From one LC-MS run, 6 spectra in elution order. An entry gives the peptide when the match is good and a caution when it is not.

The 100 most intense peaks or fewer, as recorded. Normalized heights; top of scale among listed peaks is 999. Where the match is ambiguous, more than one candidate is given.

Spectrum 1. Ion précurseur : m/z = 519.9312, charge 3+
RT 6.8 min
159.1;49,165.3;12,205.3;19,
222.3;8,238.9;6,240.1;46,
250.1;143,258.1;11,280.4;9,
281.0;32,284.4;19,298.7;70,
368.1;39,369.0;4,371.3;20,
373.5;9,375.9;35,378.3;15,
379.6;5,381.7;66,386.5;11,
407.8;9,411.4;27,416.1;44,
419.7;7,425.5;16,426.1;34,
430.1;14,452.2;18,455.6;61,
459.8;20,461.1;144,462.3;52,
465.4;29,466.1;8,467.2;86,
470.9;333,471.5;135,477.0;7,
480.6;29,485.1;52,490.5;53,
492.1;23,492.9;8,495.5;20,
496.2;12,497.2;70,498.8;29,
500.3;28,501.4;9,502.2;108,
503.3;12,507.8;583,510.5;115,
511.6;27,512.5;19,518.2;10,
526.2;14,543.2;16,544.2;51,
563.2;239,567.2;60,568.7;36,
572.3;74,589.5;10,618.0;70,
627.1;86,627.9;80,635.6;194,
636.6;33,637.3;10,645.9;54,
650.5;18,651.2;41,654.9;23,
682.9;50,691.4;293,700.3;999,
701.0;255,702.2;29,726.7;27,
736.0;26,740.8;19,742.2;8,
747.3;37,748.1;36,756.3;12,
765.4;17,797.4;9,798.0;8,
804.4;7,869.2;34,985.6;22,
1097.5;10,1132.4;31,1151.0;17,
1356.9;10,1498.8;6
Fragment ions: none
Match: unknown

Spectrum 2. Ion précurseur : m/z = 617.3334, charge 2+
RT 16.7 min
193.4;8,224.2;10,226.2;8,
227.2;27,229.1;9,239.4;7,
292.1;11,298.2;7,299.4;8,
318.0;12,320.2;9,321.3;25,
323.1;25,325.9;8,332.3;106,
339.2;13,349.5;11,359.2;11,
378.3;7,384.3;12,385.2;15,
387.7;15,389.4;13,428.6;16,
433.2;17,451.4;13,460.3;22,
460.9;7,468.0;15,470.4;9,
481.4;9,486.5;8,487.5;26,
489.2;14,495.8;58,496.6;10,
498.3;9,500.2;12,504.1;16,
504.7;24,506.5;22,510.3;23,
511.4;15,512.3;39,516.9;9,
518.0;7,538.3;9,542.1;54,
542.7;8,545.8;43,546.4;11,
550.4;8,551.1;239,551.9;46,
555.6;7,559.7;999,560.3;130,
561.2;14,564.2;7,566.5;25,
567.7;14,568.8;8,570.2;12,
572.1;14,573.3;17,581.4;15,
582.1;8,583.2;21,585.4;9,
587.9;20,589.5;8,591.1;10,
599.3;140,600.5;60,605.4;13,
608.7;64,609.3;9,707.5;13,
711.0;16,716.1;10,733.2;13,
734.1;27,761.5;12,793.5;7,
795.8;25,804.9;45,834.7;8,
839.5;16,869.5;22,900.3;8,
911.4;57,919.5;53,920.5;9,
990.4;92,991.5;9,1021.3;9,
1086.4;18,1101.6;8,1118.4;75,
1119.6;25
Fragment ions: none
Match: none found

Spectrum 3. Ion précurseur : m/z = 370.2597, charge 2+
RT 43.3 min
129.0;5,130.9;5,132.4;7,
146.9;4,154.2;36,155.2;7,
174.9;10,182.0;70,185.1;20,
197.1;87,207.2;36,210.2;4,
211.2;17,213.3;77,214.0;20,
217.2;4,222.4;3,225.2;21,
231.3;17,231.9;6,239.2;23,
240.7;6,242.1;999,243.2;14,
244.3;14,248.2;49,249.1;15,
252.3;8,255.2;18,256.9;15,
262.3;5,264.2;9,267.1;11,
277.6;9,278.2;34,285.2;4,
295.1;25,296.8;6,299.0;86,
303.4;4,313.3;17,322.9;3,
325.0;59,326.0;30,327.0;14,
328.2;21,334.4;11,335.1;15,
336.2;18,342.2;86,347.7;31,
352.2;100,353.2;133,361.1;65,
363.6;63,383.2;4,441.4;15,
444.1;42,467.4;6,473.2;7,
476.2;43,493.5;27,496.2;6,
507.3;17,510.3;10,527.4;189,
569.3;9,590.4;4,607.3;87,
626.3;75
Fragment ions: none
Match: unknown

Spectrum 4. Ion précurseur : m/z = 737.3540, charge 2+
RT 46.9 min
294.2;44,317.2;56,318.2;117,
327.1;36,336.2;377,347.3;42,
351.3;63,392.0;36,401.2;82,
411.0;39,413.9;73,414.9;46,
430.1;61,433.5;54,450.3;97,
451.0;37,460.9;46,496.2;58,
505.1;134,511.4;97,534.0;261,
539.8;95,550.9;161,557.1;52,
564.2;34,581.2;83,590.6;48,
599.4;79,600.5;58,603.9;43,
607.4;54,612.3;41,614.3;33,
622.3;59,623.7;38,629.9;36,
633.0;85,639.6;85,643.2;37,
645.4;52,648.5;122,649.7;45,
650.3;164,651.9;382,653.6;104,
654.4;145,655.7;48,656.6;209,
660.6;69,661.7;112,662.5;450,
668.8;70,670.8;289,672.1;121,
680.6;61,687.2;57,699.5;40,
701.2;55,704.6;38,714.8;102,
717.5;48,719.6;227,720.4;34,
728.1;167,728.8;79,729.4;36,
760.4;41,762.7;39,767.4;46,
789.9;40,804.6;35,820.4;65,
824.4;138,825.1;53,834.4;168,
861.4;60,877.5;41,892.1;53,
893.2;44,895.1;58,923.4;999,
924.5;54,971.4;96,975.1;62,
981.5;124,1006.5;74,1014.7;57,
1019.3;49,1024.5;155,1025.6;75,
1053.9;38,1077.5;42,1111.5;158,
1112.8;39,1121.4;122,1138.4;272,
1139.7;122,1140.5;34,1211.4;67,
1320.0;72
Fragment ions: none
Match: not identified

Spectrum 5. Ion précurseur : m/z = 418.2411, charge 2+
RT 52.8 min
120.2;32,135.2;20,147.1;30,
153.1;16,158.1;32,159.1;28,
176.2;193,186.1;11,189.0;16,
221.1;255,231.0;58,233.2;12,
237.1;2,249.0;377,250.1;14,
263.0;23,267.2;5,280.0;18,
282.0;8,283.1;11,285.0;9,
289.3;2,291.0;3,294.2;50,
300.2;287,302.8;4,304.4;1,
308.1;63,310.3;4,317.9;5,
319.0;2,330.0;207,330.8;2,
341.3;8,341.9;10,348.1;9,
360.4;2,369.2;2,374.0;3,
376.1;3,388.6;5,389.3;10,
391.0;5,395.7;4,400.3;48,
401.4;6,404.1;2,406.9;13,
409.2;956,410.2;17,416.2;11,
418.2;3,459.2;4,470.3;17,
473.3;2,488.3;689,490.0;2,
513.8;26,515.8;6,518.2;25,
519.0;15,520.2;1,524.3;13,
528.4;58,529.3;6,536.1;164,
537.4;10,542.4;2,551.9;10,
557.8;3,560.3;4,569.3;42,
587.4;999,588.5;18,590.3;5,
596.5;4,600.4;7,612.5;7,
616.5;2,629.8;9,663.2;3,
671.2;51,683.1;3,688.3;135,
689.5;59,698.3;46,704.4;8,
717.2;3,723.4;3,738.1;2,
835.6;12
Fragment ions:
y1	147.1
y4	488.3
y5	587.4
y5^2	294.2
y6	688.3
b2	249.0
y5-H2O	569.3
b2-H2O	231.0
b3-H2O	330.0
a2	221.1
parent-H2O^2	409.2
y5+i	588.5
Match: FTVPMLK, probability 0.80

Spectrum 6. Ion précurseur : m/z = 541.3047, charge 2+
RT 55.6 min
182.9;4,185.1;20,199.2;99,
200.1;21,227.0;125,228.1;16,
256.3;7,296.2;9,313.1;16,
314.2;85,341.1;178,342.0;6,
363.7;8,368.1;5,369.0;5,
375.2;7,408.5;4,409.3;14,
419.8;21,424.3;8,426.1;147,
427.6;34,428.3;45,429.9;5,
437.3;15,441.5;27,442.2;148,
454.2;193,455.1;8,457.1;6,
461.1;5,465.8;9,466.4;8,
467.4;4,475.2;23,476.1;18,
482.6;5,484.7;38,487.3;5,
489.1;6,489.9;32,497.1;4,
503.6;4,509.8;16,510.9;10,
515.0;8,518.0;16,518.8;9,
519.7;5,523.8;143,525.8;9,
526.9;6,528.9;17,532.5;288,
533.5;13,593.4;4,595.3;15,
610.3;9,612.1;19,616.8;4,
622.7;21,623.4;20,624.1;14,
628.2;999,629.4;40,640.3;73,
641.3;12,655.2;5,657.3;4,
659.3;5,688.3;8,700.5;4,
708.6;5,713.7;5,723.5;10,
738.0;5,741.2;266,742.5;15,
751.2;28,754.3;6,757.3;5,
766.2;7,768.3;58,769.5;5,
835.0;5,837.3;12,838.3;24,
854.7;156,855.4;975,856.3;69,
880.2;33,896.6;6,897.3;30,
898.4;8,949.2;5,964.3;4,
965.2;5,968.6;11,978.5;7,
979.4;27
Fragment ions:
y3	341.1
y4	454.2
y7	768.3
y8	855.4
y8^2	428.3
b2	227.0
b6	628.2
b7	741.2
b8	838.3
y4+i	455.1
b6+i	629.4
y8+i	856.3
Match: EPSGTRLPPK, probability 0.85; PESGTRLPPK, probability 0.05
Matched intensity: 59%
Source protein: Ataxin-7-like protein 2 (ATXN7L2, Q5T6C5)
Residues whose order the peaks leave open: E1-P2, G4-R6, P9-K10

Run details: Organism(s): Homo sapiens. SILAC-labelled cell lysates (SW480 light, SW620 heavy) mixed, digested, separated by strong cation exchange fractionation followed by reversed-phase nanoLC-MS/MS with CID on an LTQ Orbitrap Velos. The protease used was trypsin. Data acquired on LTQ Orbitrap Velos. Expect fragment mass errors of up to 0.5 m/z.